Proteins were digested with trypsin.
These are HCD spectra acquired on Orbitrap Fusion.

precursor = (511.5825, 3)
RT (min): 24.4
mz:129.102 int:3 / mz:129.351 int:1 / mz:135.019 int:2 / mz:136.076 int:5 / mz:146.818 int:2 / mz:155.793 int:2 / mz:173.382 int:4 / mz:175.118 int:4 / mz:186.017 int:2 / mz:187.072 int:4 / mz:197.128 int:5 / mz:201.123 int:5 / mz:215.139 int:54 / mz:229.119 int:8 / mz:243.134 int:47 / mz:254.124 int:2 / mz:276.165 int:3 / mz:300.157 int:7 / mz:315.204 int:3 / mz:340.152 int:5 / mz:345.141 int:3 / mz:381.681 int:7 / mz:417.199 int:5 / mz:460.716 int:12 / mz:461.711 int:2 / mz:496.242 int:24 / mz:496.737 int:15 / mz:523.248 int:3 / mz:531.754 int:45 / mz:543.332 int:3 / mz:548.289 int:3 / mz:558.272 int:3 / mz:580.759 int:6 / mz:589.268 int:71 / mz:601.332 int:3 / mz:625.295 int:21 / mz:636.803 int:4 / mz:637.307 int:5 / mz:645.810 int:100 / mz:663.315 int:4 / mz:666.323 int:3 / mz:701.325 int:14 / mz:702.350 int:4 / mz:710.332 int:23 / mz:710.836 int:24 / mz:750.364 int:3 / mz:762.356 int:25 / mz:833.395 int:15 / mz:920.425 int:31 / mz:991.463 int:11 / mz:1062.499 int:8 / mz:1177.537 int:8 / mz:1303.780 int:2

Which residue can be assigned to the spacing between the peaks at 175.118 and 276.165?
Spacing 101.047 -> threonine (T), residue mass 101.048.

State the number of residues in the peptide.
Its length is 14 residues.

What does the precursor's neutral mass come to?
1531.726 Da, obtained as 3 × (m/z − 1.00728).

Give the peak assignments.
136.076 [imm. Y], 175.118 [y1], 187.072 [internal-DA], 201.123 [internal-ID-CO], 215.139 [a2], 229.119 [internal-ID], 243.134 [b2], 276.165 [y2], 300.157 [internal-IDA], 345.141 [internal-DAAS], 381.681 [y6++], 417.199 [y7++], 460.716 [y8++], 531.754 [y10++], 580.759 [y11-NH3++], 589.268 [y11++], 625.295 [y5], 636.803 [y12-H2O++], 637.307 [y12-H2O++ iso1], 645.810 [y12++], 701.325 [y13-H2O++], 710.332 [y13++], 710.836 [y13++ iso1], 762.356 [y6], 833.395 [y7], 920.425 [y8], 991.463 [y9], 1062.499 [y10], 1177.537 [y11]

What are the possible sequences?
1. LEIDAASAHQ[+0.9840]GYTR (high)

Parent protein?
FeS cluster assembly protein SufD (sufD, A0A0D8FYZ7), residues 220 to 233.

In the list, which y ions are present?
y1, y2, y5, y6, y7, y8, y9, y10, y11, y12 and y13.